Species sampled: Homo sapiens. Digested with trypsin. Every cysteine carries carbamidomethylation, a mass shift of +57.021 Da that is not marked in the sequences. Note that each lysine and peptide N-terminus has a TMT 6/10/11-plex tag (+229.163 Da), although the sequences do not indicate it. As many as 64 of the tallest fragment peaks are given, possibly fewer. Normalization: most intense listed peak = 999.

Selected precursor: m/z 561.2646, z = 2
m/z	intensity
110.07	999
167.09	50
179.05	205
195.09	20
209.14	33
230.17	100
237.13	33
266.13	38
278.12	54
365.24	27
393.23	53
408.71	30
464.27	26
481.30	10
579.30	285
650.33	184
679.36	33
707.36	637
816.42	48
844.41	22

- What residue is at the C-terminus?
  Residue: cysteine (C).

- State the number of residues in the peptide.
  The peptide has 8 residues.

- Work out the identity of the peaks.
  110.07 is imm. H; 167.09 is int(GH-CO); 179.05 is y1; 195.09 is int(GH); 209.14 is int(HV-CO); 230.17 is whole tag; 237.13 is int(HV); 266.13 is int(AGH); 278.12 is y2; 365.24 is a1; 393.23 is b1; 464.27 is b2; 579.30 is b3; 650.33 is b4; 679.36 is a5; 707.36 is b5; 816.42 is a6; 844.41 is b6

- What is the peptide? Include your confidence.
  YADAGHVC [0.99]

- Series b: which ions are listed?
  b1, b2, b3, b4, b5 and b6.

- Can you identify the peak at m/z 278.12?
  The identity of the m/z 278.12 peak is y2: the last 2 residues (VC), charge 1+.